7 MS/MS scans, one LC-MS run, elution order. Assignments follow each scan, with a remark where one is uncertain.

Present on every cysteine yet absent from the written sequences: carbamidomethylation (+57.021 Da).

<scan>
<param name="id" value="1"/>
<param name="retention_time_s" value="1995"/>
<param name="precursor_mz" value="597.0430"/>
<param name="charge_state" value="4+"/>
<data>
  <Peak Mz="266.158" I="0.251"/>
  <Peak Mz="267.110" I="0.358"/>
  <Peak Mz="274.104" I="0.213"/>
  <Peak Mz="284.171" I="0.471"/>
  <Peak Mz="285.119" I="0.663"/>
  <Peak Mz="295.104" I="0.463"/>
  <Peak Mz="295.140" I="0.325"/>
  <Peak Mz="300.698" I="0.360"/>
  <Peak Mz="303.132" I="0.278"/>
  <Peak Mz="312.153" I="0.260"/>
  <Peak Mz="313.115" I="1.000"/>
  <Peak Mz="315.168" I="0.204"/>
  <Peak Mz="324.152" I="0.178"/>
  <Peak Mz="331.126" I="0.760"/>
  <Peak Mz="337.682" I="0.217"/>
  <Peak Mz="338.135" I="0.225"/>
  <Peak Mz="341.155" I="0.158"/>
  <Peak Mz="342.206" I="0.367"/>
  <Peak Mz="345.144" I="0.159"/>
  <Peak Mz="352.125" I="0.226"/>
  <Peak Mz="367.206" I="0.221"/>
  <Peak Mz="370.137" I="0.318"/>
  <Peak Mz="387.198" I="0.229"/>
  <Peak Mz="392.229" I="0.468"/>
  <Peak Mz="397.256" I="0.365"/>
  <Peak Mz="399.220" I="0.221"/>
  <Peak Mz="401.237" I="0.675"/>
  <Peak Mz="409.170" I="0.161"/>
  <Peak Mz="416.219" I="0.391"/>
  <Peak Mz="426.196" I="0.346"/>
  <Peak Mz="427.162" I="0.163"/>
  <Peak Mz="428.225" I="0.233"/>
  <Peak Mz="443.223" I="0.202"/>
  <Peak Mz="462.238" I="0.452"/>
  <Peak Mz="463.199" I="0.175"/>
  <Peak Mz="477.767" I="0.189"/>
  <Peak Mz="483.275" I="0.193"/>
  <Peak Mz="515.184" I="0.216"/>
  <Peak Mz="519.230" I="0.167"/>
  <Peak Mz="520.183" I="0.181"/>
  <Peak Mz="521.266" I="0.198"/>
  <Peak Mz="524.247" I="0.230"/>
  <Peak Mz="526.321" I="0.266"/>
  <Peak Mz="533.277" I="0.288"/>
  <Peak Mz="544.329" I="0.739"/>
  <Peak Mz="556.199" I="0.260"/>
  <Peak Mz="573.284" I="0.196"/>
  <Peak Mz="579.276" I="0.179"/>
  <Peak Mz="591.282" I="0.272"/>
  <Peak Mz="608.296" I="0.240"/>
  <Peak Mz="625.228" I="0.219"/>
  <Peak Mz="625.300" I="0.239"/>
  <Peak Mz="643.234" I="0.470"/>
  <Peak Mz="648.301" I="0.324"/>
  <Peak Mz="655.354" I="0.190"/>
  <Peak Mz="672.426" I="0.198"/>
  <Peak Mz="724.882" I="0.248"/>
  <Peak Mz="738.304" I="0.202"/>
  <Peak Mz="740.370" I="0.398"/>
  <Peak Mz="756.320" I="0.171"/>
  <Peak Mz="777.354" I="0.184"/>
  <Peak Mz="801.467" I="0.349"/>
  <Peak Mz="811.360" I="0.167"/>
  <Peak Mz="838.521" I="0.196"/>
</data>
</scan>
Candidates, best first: {"GN[Deamidated]GTGGESIYGEKFADEKFIHK": "85%"}
Modifications: deamidation on N2
Formula: C106H157N27O36
Explained intensity: 42%
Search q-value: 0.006
Protein: Peptidyl-prolyl cis-trans isomerase (LOC123402860, A0A8I6Y1Y4)
Position in protein: 77-98
Fragment assignments: int(N[Deamidated]GT) 274.104, y2 284.171, a4 303.132, b4-H2O 313.115, int(GEK) 315.168, b4 331.126, int(TGGE) 345.144, b5-H2O 370.137, y6-H2O 2+ 392.229, y3 397.256, y6 2+ 401.237, b6-H2O 427.162, int(GEKF) 462.238, y4 544.329, b7-H2O 556.199, b8-H2O 643.234, y5 672.426, y12 2+ 724.882, b9-H2O 756.320, y6 801.467

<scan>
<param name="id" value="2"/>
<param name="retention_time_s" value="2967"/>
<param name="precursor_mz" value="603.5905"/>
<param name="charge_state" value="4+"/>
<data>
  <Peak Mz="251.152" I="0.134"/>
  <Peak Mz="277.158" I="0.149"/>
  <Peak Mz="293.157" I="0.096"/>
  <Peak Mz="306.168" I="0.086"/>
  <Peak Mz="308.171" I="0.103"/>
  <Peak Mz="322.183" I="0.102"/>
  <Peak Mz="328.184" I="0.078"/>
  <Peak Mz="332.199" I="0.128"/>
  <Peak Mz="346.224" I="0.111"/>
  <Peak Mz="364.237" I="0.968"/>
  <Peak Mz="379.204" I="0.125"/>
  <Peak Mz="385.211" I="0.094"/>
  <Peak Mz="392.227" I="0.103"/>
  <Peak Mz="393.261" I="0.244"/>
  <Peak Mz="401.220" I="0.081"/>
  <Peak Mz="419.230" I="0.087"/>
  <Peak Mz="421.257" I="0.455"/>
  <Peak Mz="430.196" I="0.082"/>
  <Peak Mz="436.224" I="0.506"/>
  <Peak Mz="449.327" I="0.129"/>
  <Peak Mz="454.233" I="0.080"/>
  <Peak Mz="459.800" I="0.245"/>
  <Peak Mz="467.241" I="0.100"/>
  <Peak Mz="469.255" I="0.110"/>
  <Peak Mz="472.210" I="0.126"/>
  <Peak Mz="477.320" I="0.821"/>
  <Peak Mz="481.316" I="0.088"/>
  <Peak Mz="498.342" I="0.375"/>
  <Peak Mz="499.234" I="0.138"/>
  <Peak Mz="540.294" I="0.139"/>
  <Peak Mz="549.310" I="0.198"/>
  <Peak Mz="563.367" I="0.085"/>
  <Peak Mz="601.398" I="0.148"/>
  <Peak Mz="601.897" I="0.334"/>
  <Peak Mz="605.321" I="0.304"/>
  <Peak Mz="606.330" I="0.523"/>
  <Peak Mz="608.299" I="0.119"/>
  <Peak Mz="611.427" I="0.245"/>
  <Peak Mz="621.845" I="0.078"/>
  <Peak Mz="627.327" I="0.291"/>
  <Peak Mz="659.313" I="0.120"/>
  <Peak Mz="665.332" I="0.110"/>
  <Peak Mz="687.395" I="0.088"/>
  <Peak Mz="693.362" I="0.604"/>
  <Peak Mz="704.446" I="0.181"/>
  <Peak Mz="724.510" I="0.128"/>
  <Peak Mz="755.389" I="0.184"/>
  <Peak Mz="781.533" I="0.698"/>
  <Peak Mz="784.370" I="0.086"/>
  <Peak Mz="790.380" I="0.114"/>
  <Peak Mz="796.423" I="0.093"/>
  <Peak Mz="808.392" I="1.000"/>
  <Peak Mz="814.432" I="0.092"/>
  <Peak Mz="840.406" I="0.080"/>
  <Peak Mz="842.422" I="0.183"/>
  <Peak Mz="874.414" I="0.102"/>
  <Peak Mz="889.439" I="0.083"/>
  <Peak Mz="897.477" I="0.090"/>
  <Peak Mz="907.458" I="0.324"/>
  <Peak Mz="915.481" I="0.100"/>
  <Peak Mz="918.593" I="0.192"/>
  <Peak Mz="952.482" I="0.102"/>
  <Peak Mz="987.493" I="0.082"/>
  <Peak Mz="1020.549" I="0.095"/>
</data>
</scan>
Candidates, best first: {"IHIIPDKATSTLTIVDSGIGMTK": "99%"}
Modifications: none
Formula: C106H183N27O34S
Explained intensity: 44%
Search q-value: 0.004
Fragment assignments: b2 251.152, b3-H2O 346.224, b3 364.237, y3 379.204, y4 436.224, a4 449.327, y9 2+ 454.233, b4 477.320, y5 549.310, y6 606.330, b13-H2O 2+ 687.395, y7 693.362, y8-H2O 790.380, y8 808.392, y9-H2O 889.439, y9 907.458, y10 1020.549

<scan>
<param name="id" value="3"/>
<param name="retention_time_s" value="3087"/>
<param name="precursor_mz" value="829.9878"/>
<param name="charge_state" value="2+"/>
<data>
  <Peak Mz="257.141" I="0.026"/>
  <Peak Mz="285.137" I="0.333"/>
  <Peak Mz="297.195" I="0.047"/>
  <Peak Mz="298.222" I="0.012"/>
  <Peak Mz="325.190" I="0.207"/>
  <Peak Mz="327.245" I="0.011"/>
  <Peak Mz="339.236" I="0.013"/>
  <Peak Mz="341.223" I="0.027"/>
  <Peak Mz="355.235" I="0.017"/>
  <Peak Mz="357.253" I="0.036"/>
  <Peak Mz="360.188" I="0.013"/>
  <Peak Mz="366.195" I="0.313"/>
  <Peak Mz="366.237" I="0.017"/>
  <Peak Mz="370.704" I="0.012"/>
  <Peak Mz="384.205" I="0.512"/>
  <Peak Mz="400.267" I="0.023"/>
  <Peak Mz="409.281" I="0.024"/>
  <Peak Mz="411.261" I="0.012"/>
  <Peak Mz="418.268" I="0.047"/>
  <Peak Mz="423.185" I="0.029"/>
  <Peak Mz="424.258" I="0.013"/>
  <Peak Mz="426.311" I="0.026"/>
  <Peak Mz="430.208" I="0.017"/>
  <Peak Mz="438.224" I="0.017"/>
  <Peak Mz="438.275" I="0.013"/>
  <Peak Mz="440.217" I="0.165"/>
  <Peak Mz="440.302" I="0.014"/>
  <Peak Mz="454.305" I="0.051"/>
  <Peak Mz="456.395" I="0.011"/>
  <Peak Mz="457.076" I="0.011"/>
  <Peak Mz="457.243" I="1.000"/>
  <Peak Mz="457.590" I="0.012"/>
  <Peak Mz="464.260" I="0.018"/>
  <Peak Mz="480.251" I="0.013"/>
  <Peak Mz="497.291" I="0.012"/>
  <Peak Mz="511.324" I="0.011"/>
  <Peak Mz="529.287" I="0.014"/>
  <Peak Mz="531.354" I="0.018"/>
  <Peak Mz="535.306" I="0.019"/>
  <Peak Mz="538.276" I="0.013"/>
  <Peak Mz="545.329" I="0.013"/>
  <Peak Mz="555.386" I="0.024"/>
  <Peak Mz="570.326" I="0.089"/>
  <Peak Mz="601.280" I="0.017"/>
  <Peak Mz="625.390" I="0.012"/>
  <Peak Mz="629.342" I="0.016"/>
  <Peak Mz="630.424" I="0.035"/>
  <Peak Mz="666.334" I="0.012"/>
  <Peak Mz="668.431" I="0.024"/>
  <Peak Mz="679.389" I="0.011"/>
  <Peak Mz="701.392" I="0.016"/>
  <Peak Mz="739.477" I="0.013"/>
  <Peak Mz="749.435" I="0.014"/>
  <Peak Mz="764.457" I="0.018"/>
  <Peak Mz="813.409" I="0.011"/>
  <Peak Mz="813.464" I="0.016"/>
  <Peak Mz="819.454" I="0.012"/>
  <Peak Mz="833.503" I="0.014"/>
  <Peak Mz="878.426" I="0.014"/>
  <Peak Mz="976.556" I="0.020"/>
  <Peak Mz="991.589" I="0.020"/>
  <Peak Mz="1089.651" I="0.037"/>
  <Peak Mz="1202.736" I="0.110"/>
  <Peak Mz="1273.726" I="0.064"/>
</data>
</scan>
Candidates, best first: {"LLAGVTIAHGGVIPNIN": "55%", "LLAGVTIAHGGVLPNIN": "25%"}
I/L variants: identical fragment masses.
Fragment assignments, taking the likeliest candidate: int(IPN) 325.190, int(LAGV) 341.223, b4 355.235, y3 360.188, int(VIPN) 424.258, a5 426.311, int(IPNI) 438.275, y4-NH3 440.217, b5 454.305, y4 457.243, b12 2+ 545.329, y5 570.326, b7 668.431, b8 739.477, b12 1089.651, b13 1202.736

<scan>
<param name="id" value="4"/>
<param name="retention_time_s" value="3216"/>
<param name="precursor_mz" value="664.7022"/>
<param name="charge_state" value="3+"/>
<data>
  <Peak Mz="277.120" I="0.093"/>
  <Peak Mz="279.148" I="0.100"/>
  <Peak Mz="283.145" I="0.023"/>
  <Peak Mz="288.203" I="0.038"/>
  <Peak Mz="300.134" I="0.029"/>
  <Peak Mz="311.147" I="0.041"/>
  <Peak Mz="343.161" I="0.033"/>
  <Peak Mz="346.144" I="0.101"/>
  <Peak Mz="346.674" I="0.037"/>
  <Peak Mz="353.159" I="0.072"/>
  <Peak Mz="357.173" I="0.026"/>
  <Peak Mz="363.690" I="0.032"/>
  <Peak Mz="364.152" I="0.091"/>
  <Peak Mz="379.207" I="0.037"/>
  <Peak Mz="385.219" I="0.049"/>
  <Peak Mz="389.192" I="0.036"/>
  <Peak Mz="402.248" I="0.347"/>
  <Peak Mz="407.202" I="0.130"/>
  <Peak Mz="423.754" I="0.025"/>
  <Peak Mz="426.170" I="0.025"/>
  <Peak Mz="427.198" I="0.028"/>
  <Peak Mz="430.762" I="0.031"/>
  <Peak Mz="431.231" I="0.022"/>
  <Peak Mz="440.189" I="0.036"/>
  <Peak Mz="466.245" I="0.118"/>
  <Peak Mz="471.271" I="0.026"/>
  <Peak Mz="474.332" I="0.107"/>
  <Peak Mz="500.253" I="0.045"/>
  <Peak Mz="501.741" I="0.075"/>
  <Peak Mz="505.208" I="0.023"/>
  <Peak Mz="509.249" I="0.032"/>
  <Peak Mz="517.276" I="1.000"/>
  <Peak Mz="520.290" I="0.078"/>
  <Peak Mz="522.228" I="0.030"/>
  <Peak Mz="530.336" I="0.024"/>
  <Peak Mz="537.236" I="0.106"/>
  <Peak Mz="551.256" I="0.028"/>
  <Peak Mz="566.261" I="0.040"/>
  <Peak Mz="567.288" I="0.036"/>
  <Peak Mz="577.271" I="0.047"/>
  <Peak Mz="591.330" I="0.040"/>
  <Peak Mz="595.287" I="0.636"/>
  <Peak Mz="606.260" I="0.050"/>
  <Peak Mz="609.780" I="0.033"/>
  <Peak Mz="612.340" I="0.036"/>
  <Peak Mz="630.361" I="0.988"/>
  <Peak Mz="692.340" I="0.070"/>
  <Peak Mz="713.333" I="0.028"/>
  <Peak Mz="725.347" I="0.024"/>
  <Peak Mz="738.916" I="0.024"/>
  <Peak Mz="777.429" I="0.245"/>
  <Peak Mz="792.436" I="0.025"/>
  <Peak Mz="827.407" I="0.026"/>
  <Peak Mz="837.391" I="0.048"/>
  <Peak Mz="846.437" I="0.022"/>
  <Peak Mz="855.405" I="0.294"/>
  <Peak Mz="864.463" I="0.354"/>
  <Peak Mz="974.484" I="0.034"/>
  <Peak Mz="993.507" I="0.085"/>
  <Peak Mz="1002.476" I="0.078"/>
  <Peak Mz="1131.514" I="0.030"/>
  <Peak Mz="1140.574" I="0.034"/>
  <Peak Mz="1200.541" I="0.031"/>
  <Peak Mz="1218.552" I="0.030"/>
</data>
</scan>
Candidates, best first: {"[Formyl]-HLQLAIRGDEELDTLIK": "35%"}
Fragment assignments: b2 279.148, a3 379.207, b3-H2O 389.192, b3 407.202, b7 2+ 430.762, y4 474.332, b4 520.290, b5 591.330

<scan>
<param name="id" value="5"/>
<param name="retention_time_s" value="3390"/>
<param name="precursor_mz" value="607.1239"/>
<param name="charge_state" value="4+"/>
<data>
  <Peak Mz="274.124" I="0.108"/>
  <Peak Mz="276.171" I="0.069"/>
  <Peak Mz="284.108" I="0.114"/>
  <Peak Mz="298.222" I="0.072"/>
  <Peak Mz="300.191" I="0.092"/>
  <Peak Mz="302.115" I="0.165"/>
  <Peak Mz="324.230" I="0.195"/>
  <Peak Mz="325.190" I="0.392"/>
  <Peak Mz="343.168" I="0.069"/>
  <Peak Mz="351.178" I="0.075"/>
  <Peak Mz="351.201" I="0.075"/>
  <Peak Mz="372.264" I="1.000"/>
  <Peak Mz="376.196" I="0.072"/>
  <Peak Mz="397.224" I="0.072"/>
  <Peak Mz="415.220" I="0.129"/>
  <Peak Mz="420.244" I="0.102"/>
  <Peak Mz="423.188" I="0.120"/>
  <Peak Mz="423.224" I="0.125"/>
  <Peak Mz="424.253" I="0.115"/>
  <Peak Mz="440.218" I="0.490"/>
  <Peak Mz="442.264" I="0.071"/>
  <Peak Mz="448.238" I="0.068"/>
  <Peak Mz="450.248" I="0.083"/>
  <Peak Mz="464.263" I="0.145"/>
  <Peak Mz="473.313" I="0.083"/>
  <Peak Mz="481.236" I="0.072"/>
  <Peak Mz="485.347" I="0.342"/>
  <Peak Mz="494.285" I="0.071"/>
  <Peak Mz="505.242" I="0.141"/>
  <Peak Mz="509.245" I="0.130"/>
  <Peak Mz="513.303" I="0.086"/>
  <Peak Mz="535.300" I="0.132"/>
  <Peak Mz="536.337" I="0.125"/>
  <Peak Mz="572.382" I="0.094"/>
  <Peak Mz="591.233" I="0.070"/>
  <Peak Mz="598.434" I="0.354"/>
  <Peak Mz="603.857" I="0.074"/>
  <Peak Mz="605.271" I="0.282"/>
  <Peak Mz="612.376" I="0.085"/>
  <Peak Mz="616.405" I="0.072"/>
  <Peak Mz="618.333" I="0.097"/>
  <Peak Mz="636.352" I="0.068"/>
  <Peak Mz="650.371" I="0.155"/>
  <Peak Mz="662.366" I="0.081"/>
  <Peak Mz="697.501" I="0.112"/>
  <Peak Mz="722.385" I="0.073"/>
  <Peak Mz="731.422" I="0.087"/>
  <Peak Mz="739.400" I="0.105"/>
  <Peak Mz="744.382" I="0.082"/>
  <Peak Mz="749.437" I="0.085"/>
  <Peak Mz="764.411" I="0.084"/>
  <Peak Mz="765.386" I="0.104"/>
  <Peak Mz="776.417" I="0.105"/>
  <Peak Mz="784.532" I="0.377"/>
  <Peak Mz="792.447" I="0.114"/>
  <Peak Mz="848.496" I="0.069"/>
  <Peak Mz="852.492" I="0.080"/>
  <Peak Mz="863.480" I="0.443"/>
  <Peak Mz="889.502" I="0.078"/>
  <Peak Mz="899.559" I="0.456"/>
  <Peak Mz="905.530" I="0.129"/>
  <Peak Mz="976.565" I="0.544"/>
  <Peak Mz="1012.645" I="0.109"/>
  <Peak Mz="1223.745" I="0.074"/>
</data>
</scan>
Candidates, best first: {"LLAGVTIAHGGVIPNIN[Deamidated]SVLLPKK": "90%"}
Modifications: deamidation on N17
Formula: C112H193N29O30
Explained intensity: 44%
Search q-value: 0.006
Fragment assignments: int(LLP) 324.230, int(IPN) 325.190, int(HGGV) 351.178, y3 372.264, int(IN[Deamidated]SV) 415.220, int(PNIN[Deamidated]) 440.218, y4 485.347, y5 598.434, y11-NH3 2+ 603.857, y11 2+ 612.376, y6 697.501, y7 784.532, y8 899.559, b19-H2O 2+ 905.530, y9 1012.645, y11 1223.745

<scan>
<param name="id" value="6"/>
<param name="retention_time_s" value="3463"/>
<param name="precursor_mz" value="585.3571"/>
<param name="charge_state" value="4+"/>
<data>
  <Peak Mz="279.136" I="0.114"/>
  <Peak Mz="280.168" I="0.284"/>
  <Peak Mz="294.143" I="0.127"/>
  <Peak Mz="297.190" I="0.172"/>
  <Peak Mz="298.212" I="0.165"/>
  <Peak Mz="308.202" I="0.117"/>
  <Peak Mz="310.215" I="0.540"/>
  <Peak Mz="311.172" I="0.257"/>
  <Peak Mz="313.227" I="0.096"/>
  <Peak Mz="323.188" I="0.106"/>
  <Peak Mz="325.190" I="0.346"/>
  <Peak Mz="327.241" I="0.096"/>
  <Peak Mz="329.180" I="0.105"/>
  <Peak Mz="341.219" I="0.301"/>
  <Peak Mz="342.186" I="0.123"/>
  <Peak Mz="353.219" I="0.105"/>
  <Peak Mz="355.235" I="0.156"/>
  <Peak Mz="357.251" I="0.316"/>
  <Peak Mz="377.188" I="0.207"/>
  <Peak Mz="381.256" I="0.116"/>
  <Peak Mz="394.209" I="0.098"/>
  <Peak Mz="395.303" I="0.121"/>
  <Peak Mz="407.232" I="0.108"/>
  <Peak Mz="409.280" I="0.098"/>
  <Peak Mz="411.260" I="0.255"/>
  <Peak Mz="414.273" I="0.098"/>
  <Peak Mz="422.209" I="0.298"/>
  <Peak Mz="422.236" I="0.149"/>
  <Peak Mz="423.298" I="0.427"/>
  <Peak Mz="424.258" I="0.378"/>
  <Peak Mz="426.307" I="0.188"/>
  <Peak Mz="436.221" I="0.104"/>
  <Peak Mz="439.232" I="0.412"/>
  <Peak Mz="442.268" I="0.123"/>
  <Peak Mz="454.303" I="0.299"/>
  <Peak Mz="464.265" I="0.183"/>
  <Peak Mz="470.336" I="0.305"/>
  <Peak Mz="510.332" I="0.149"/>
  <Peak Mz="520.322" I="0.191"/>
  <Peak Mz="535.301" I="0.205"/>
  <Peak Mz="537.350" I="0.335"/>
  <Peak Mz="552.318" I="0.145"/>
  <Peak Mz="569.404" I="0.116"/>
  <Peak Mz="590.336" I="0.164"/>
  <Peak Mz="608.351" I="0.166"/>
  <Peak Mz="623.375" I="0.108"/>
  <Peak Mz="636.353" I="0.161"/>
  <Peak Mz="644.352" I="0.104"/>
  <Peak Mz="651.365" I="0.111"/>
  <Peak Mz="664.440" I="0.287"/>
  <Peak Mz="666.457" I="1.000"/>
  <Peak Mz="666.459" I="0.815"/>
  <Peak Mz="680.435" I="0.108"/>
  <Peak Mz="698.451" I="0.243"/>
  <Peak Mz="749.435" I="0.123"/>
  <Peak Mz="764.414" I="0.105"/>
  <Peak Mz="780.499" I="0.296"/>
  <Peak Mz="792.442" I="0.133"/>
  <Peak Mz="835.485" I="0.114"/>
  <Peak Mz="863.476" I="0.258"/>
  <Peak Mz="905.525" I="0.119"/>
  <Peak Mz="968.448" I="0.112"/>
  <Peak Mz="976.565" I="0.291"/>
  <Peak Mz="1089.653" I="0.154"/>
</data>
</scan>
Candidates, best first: {"LLTGVTIAHGGVLPN[Deamidated]INPVLLPK isolated at M+1": "80%"}
Fragment assignments: b3-H2O 310.215, int(NPV) 311.172, int(INP) 325.190, y3 357.251, int(PVLL) 423.298, int(INPV) 424.258, y4 470.336, y5 569.404, y6 666.457, b7-H2O 680.435, b7 698.451, y7 780.499

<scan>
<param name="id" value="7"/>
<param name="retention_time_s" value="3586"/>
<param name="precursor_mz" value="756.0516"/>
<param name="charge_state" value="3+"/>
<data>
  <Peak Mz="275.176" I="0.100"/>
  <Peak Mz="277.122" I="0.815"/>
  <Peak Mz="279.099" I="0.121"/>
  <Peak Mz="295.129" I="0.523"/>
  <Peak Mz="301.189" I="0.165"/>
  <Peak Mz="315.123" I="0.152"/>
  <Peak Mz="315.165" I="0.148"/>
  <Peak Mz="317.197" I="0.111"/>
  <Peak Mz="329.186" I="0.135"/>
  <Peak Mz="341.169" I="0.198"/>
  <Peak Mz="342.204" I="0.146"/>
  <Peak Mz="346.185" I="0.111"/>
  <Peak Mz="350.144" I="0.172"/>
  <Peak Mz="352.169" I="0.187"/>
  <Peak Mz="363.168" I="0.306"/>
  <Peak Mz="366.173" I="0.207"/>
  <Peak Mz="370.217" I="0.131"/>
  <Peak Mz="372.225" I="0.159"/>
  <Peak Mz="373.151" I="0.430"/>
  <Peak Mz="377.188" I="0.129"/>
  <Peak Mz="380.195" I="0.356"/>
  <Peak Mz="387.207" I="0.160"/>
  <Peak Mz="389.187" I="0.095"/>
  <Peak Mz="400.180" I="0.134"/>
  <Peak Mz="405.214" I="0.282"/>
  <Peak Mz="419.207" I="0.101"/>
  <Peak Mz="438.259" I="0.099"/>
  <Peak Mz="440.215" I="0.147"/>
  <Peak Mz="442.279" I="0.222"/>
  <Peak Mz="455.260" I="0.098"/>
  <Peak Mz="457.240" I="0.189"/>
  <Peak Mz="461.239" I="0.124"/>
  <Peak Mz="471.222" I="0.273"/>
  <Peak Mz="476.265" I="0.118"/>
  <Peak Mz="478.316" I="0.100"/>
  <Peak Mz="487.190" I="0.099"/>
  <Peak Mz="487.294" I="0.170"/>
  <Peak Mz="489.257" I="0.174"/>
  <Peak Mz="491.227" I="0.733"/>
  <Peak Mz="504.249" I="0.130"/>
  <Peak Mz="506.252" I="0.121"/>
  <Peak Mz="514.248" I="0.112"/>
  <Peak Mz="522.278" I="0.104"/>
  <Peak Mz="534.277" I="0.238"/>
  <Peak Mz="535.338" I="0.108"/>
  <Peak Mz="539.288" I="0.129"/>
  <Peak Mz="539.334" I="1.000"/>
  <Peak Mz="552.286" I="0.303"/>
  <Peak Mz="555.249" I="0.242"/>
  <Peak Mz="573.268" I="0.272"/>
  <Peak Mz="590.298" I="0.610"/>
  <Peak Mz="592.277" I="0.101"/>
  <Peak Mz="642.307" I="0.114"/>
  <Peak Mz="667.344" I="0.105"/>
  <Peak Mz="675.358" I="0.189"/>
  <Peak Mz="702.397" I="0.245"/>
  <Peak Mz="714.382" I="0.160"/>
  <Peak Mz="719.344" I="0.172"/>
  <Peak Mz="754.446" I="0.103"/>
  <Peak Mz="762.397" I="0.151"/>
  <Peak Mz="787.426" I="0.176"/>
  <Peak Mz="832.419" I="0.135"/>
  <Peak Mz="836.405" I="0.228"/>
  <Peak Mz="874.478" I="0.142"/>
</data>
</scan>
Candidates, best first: {"TFNQVEIKPEMIGHYLAEF": "99%"}
Modifications: none
Formula: C105H156N24O30S
Explained intensity: 34%
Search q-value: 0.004
Protein: Predicted protein (F2D0U3)
Position in protein: 110-128
Fragment assignments: y2-H2O 277.122, y2 295.129, int(VEI) 342.204, b3 363.168, y3 366.173, y4-H2O 461.239, int(NQVE) 471.222, b4 491.227, b5-NH3 573.268, b5 590.298, y5 642.307, b6 719.344, b7 832.419, y7 836.405

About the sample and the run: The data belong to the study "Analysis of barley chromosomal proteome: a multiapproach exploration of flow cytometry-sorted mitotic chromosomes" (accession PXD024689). The sample originates from Hordeum vulgare. The study characterises the proteome of barley mitotic metaphase chromosomes purified by flow cytometric sorting, testing several nuclease-assisted protein extraction and peptide fractionation protocols. Enrichment of chromosomal proteins was assessed against the original root-tip homogenate and the chromosome-depleted fraction. Experimental condition: strain: Morex. Digestion of the proteins employed trypsin. Data acquired on maXis.